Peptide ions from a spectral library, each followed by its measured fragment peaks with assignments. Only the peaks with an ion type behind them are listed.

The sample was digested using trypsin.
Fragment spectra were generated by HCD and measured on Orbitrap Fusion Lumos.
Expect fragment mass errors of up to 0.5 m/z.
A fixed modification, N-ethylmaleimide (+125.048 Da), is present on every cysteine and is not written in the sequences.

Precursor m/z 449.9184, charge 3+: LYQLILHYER
136.10	50	imm(Y)
175.10	11	y1
249.12	82	a2
277.14	13	b2
302.53	14	y4++
359.10	20	y5++
405.08	13	b3
415.57	22	y6++
432.28	15	b7-H2O++
467.05	22	y3
472.20	45	y7++
536.19	64	y8++
604.14	33	y4
617.86	100	y9++
717.09	44	y5
830.28	38	y6
943.50	32	y7
Confidence in the match: 0.99

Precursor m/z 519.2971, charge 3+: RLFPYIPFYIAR
257.75	15	b4++
359.20	7	y3
383.65	84	y6++
417.19	8	b3
522.17	23	y4
766.29	100	y6
790.39	57	b6
Confidence in the match: 0.99

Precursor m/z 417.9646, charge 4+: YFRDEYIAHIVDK
147.04	8	y1
283.18	6	a2
306.24	5	y5++
341.92	14	y6++
361.14	6	y3
398.32	11	y7++
453.57	20	y11+++
474.21	7	y4
502.60	100	y12+++
611.15	6	y5
680.11	13	y11++
711.29	13	b5
Confidence in the match: 0.99